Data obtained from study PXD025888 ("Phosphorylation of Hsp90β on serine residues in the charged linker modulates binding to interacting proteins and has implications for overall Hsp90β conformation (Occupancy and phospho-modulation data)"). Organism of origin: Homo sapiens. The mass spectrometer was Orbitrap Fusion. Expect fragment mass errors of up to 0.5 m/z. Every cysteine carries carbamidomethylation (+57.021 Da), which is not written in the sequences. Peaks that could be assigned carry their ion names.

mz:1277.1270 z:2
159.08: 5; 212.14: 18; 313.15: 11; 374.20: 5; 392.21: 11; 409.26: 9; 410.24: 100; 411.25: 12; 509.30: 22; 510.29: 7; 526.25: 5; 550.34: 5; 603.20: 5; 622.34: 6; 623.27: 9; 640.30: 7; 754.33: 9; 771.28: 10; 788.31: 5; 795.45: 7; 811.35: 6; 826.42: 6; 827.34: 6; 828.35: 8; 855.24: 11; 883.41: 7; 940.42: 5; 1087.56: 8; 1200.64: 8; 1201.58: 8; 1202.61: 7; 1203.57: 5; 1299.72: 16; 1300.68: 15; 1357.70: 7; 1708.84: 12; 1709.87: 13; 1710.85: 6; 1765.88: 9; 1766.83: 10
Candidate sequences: no peptide assigned
Precursor neutral mass: 2552.239 Da